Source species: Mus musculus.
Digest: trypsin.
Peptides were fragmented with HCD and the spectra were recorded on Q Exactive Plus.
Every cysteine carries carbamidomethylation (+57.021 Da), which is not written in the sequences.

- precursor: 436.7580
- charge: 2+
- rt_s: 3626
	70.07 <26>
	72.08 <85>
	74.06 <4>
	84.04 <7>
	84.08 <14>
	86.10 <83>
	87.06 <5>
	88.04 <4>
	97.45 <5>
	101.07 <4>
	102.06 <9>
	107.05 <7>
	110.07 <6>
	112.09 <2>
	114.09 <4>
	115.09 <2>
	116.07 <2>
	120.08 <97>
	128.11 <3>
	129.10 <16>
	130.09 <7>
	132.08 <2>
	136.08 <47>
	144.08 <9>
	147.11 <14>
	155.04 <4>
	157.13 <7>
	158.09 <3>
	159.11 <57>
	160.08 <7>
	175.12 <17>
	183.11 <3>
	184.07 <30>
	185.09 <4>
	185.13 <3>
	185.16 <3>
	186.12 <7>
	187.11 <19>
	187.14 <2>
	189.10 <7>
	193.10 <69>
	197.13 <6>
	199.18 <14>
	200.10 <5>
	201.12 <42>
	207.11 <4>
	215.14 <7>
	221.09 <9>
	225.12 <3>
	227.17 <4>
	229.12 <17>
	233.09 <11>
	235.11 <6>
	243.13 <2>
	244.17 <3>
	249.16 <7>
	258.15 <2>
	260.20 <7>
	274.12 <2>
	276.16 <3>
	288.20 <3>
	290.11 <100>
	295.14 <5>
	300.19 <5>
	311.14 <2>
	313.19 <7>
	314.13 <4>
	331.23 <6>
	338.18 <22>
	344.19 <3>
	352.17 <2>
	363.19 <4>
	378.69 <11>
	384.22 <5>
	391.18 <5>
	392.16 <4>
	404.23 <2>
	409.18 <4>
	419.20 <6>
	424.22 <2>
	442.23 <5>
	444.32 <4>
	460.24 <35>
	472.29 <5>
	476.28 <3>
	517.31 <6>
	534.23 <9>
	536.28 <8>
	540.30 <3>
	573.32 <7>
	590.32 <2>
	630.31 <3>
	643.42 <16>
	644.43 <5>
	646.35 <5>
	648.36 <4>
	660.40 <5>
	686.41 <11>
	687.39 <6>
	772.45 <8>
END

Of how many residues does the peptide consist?
8 residues in total.

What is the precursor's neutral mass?
871.501 Da, where the mass equals 2 times (m/z − 1.00728).

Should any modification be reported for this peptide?
Nope.

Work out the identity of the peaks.
147.11: y(1) +K | 276.16: y(2) +E | 363.19: y(3) +S | 460.24: y(4) +P | 573.32: y(5) +L | 686.41: y(6) +L | 187.11: b(2) +SV | 300.19: b(3) +L | 129.10: y(1)-H2O | 130.09: y(1)-NH3 | 258.15: y(2)-H2O | 442.23: y(4)-H2O | 159.11: a(2) | 314.13: internal-PSE | 70.07: Imm-P | 72.08: Imm-V | 84.04: Imm-E-H2O | 84.08: Imm-K-NH3 | 86.10: Imm-L/I | 102.06: Imm-E

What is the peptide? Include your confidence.
SVLLPSEK
Confidence: 0.99

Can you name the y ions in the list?
y1, y2, y3, y4, y5 and y6.